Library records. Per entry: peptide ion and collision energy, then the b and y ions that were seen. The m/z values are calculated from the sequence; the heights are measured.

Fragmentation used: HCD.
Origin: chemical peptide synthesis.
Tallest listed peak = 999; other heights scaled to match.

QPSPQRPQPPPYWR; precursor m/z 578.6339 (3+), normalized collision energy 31
175.119 229 y1
226.119 439 b2
313.151 79 b3
347.685 50 b6 2+
359.687 196 y5 2+
361.198 34 y2
396.212 68 b7 2+
408.214 377 y6 2+
410.203 65 b4
524.262 53 y3
598.820 238 y9 2+
621.314 494 y4
662.849 131 y10 2+
694.363 83 b6
711.375 629 y11 2+
718.367 578 y5
754.891 999 y12 2+
780.391 35 b13 2+
791.416 47 b7
803.418 101 y13 2+
815.420 636 y6
1040.531 120 y8

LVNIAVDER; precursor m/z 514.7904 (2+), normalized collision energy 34
175.119 115 y1
213.160 303 b2
304.162 616 y2
327.203 297 b3
419.188 70 y3
440.287 19 b4
518.257 166 y4
589.294 649 y5
702.378 227 y6
816.421 999 y7
915.489 100 y8

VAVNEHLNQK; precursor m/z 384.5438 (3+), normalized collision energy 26
147.113 126 y1
171.113 448 b2
275.171 50 y2
320.182 88 y5 2+
384.704 43 y6 2+
389.214 209 y3
441.725 621 y7 2+
491.259 727 y8 2+
502.298 208 y4
526.778 999 y9 2+
639.357 269 y5
768.400 170 y6
882.443 389 y7

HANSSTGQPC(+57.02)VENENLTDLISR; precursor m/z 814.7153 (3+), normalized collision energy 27
175.119 65 y1
262.151 225 y2
328.143 54 b7 2+
375.235 80 y3
440.699 43 b9 2+
488.319 85 y4
520.714 53 b10 2+
598.258 67 b6
603.346 60 y5
655.279 108 b7
704.394 242 y6
756.313 61 b14 2+
783.338 999 b8
817.478 64 y7
830.404 537 y14 2+
869.876 57 b16 2+
931.521 212 y8
1040.421 100 b10
1060.563 117 y9
1139.490 52 b11
1174.606 195 y10
1268.532 50 b12
1303.649 234 y11
1402.717 78 y12
1659.801 56 y14

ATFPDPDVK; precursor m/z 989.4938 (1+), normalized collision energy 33
147.113 32 y1
173.092 11 b2
246.181 327 y2
320.160 12 b3
361.208 45 y3
417.213 4 b4
458.261 999 y4
532.240 13 b5
573.288 36 y5
670.341 377 y6
744.320 16 b7
817.409 89 y7
843.388 24 b8
918.457 10 y8

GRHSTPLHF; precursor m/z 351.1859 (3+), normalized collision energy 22
166.086 244 y1
176.098 129 b3 2+
214.130 67 b2
219.614 153 b4 2+
257.145 200 y4 2+
270.138 206 b5 2+
303.145 321 y2
307.668 26 y5 2+
318.664 33 b6 2+
351.184 999 y6 2+
351.189 999 b3
375.206 121 b7 2+
416.229 66 y3
419.714 21 y7 2+
438.221 82 b4
443.736 97 b8 2+
513.282 548 y4
539.268 112 b5
614.330 74 y5
701.362 25 y6
749.405 164 b7

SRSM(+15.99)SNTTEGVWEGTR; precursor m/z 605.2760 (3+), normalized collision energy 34
175.119 114 y1
239.608 10 b4 2+
244.140 35 b2
276.167 26 y2
324.659 50 y5 2+
331.172 16 b3
333.188 410 y3
340.145 20 b6 2+
374.193 7 y6 2+
390.669 96 b7 2+
441.193 8 b8 2+
462.231 376 y4
478.208 104 b4
534.225 21 b10 2+
565.240 71 b5
648.310 999 y5
676.799 15 b12 2+
679.283 177 b6
747.378 160 y6
780.331 109 b7
804.400 639 y7
820.354 8 b15 2+
881.378 60 b8
933.442 359 y8
1010.421 44 b9
1034.490 102 y9
1067.442 192 b10
1135.538 14 y10
1166.511 56 b11

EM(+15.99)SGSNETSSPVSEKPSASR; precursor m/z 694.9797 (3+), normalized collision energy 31
175.119 51 y1
259.140 39 y5 2+
262.151 36 y2
277.085 258 b2
323.188 58 y6 2+
333.188 25 y3
364.117 41 b3
387.709 13 y7 2+
420.220 51 y4
421.139 15 b4
431.225 158 y8 2+
480.759 38 y9 2+
508.171 11 b5
517.273 999 y5
529.285 764 y10 2+
572.801 358 y11 2+
616.318 551 y12 2+
622.214 12 b6
645.368 265 y6
666.841 830 y13 2+
731.363 373 y14 2+
751.256 18 b7
774.410 126 y7
788.384 324 y15 2+
831.900 230 y16 2+
860.411 248 y17 2+
861.442 451 y8
903.927 500 y18 2+
960.511 83 y9
977.445 10 y19 2+
1057.564 519 y10
1144.596 131 y11
1231.628 125 y12
1332.675 69 y13
1461.718 10 y14

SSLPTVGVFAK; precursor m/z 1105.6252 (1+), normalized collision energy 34
147.113 142 y1
218.150 217 y2
365.218 604 y3
464.287 173 y4
486.256 101 b5
521.308 773 y5
620.377 332 y6
642.346 117 b7
818.477 999 y8
931.561 167 y9

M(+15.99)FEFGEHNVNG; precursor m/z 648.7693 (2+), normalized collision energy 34
190.082 401 y2
295.111 999 b2
403.194 54 y4
424.154 695 b3
447.676 94 b7 2+
504.698 232 b8 2+
540.253 303 y5
554.232 76 b9 2+
669.295 60 y6
726.317 127 y7
757.286 98 b6
873.385 248 y8
1002.428 186 y9
1008.388 131 b8
1149.496 61 y10

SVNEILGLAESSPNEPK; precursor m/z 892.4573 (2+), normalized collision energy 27
147.113 19 y1
187.108 46 b2
244.166 290 y2
301.151 104 b3
373.208 16 y3
430.193 508 b4
444.209 12 y8 2+
487.251 10 y4
543.277 279 b5
584.304 297 y5
621.322 48 y12 2+
656.361 112 b6
671.336 212 y6
677.864 8 y13 2+
713.383 102 b7
742.386 4 y14 2+
758.368 240 y7
799.407 7 y15 2+
826.467 95 b8
887.411 354 y8
897.504 56 b9
958.448 703 y9
1026.547 28 b10
1071.532 205 y10
1113.579 23 b11
1128.553 999 y11
1200.611 9 b12
1241.637 711 y12
1354.721 123 y13
1483.764 33 y14
1540.749 24 b15
1597.807 21 y15

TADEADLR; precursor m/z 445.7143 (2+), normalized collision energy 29
173.092 345 b2
175.119 271 y1
288.119 53 b3
288.203 445 y2
474.267 154 y4
603.310 199 y5
718.337 999 y6
789.374 154 y7

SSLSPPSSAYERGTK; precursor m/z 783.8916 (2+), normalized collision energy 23
147.113 5 y1
175.071 11 b2
288.155 30 b3
375.187 138 b4
461.283 29 y4
472.240 20 b5
548.275 22 y10 2+
596.801 999 y11 2+
640.318 241 y12 2+
656.325 7 b7
696.859 80 y13 2+
710.839 9 b14 2+
753.389 16 y6
814.394 6 b9
824.426 18 y7
911.458 21 y8
998.490 10 y9
1095.543 84 y10
1192.596 274 y11
1262.601 9 b12
1279.628 37 y12

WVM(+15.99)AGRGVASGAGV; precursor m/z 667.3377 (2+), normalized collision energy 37
118.086 379 y1
175.108 999 y2
246.145 127 y3
286.155 397 b2
303.166 57 y4
387.689 22 b7 2+
390.198 57 y5
433.190 169 b3
437.224 50 b8 2+
461.235 49 y6
472.742 36 b9 2+
516.258 23 b10 2+
544.769 37 b11 2+
560.304 55 y7
617.325 19 y8
717.350 33 b6
773.426 38 y9
774.372 55 b7
830.448 260 y10
873.440 90 b8
901.485 527 y11
944.477 131 b9
1031.509 76 b10
1048.520 445 y12
1088.531 119 b11
1147.589 106 y13
1159.568 63 b12
1216.589 50 b13